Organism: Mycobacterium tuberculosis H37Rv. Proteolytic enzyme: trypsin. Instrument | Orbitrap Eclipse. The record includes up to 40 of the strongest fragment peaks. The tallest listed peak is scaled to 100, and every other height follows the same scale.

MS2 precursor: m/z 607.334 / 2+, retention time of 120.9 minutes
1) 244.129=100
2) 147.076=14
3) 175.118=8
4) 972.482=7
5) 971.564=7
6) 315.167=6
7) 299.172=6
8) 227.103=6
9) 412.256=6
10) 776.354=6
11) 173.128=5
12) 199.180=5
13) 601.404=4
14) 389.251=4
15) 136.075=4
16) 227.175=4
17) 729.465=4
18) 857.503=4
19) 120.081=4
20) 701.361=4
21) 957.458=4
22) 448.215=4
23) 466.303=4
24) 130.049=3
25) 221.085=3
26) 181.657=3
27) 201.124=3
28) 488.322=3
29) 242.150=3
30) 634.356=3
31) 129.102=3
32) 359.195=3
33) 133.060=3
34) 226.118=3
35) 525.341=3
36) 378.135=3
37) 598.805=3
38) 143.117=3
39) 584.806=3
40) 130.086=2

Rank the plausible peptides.
LLGQLVGSMAPQ, probability 99%

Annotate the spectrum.
- y2, 244.129
- y1, 147.076
- y3, 315.167
- int. LGQ, 299.172
- y2-17, 227.103
- b4, 412.256
- a2, 199.180
- b2, 227.175
- y1-17, 130.049
- int. QL, 242.150
- y2-18, 226.118
- b5, 525.341